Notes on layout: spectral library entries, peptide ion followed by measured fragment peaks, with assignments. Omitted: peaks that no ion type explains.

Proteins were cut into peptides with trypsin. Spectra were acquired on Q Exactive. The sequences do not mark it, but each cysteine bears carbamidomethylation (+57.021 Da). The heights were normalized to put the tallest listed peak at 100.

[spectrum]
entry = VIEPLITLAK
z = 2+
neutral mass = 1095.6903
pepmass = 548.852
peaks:
185.164 = 100 a2
201.123 = 16 y2-NH3
213.159 = 53 b2
218.149 = 10 y2
331.233 = 8 y3
342.200 = 6 b3
378.253 = 8 y7++
425.274 = 7 PLIT internal
432.282 = 33 y4
545.366 = 16 y5
658.446 = 7 y6
755.498 = 53 y7
866.535 = 13 y8-H2O
884.541 = 29 y8
Reliability: high, 99%

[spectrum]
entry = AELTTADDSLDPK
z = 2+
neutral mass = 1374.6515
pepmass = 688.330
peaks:
173.091 = 45 a2
187.143 = 9 LT-CO internal
197.127 = 6 LT-H2O internal
201.086 = 86 b2
203.065 = 2 DS internal
215.138 = 15 LT internal
226.154 = 11 y2-H2O
244.164 = 100 y2
296.158 = 2 b3-H2O
314.170 = 17 b3
316.150 = 2 DSL internal
326.169 = 5 LDP internal
359.192 = 8 y3
389.167 = 2 TTAD internal
397.206 = 4 b4-H2O
415.215 = 8 b4
431.174 = 2 DDSL internal
498.254 = 4 b5-H2O
559.307 = 8 y5
569.288 = 2 b6-H2O
674.332 = 8 y6
789.362 = 14 y7
860.395 = 26 y8
943.427 = 2 y9-H2O
961.441 = 31 y9
1062.488 = 28 y10
1175.577 = 9 y11
Reliability: high, 99%

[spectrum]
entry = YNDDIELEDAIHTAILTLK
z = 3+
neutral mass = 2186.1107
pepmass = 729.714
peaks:
197.128 = 18 LT-H2O internal
201.122 = 42 DI-CO internal
215.138 = 46 LT internal
225.122 = 15 IE-H2O internal
229.117 = 30 DI internal
230.076 = 39 ND internal
243.133 = 45 IE internal
245.075 = 14 ED internal
250.117 = 24 a2
260.195 = 43 y2
261.085 = 46 b2-NH3
278.112 = 77 b2
344.143 = 28 DDI internal
345.103 = 48 NDD internal
358.159 = 28 DIE internal
361.242 = 40 y3
376.111 = 31 b3-NH3
393.139 = 32 b3
423.233 = 14 AIHT internal
429.196 = 15 LEDA internal
448.779 = 12 y8++
458.185 = 14 NDDI internal
473.183 = 24 DDIE internal
474.324 = 26 y4
491.138 = 53 b4-NH3
508.164 = 39 b4
587.408 = 13 y5
658.444 = 15 y6
719.415 = 17 y13++
719.917 = 21 y13++ isotope
759.496 = 44 y7
774.931 = 16 y14-H2O++
775.436 = 18 y14-H2O++ isotope
783.938 = 27 y14++
784.439 = 35 y14++ isotope
896.552 = 100 y8
955.503 = 14 y17++
955.998 = 19 y17++ isotope
1009.642 = 23 y9
1080.663 = 13 y10
1195.699 = 32 y11
1324.749 = 31 y12
1325.745 = 31 y12 isotope
Reliability: fairly high, 90%